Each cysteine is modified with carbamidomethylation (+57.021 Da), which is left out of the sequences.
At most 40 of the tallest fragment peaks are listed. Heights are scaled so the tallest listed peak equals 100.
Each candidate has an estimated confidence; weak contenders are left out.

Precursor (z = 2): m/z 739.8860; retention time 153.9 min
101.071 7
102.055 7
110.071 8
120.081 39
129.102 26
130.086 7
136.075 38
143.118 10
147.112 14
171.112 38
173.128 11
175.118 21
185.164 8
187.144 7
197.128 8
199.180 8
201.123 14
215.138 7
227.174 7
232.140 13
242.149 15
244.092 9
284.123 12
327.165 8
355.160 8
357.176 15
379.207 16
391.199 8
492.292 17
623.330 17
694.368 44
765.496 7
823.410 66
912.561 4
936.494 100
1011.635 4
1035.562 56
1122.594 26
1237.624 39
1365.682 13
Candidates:
* LGAN(+0.98)SVLEAMLFGR	near certain
Error: -1.7 ppm; Bonds covered: 13 of 13; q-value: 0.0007; Precursor neutral mass: 1477.757 Da; Order not fixed by the main ion series: none
Assignments:
101.071 7 unknown
102.055 7 immonium E
110.071 8 unknown
120.081 39 immonium F
129.102 26 unknown
130.086 7 unknown
136.075 38 unknown
143.118 10 a2
147.112 14 unknown
171.112 38 b2
173.128 11 unknown
175.118 21 y1
185.164 8 unknown
187.144 7 unknown
197.128 8 unknown
199.180 8 unknown
201.123 14 unknown
215.138 7 unknown
227.174 7 unknown
232.140 13 y2
242.149 15 b3
244.092 9 GAN(+0.98) internal
284.123 12 unknown
327.165 8 unknown
355.160 8 unknown
357.176 15 b4
379.207 16 y3
391.199 8 unknown
492.292 17 y4
623.330 17 y5
694.368 44 y6
765.496 7 unknown
823.410 66 y7
912.561 4 unknown
936.494 100 y8
1011.635 4 unknown
1035.562 56 y9
1122.594 26 y10
1237.624 39 y11
1365.682 13 y13

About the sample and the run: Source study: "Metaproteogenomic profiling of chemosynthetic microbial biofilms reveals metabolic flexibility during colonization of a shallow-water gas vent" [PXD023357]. The sample: organism: microbial mat metagenome (Epsilon- and Gammaproteobacteria); material: filamentous microbial biofilm; setting: shallow-water marine gas vent, about 3 m depth; extract: total protein, Laemmli buffer and urea, in-gel trypsin digest; method: label-free nanoLC-MS/MS, C18, Q Exactive HF, data-dependent acquisition. Peptides were produced with trypsin as the protease.